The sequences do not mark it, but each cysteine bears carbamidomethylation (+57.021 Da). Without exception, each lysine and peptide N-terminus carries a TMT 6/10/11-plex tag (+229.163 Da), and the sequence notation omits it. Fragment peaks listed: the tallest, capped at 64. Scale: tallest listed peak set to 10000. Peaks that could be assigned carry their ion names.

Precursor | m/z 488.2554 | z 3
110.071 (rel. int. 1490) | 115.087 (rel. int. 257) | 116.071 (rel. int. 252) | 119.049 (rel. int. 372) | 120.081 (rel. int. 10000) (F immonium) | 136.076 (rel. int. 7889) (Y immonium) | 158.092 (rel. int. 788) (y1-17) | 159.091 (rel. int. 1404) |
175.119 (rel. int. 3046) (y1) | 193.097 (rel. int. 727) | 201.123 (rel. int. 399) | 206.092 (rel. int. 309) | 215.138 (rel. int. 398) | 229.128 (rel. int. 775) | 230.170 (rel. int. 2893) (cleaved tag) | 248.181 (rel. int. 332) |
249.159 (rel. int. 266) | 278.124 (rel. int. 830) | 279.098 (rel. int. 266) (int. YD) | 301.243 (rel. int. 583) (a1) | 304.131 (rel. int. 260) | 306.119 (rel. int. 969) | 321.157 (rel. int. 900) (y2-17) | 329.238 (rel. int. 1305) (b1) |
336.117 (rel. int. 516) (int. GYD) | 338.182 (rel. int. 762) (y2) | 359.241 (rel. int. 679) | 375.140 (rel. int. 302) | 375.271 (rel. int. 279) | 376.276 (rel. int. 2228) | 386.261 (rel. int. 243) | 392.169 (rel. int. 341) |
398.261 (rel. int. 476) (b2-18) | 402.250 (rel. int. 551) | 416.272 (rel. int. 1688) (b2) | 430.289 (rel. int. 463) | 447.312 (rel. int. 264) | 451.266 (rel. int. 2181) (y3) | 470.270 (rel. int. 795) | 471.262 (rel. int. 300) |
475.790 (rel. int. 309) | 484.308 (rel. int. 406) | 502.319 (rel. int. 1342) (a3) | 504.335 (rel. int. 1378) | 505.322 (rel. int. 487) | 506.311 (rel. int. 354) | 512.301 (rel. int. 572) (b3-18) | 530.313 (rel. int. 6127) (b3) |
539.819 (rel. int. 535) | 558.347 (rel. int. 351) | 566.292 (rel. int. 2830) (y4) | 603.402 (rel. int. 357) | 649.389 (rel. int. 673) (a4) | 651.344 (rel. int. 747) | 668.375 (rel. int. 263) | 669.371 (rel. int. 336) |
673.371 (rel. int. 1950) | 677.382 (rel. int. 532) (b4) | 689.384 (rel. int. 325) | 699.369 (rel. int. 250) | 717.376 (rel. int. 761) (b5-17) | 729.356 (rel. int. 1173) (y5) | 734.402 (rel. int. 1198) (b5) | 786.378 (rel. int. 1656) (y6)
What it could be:
1) VSNFGYDLYR (0.99)
Error: -0.8 ppm
Share of listed intensity explained: 68%
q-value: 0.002

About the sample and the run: The sample derives from Homo sapiens. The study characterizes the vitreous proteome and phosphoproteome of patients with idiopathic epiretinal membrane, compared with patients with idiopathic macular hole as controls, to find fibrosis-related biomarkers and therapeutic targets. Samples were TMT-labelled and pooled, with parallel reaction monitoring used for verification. Peptides were generated by digestion with trypsin. Precursors were fragmented using HCD; instrument: Orbitrap Exploris 480.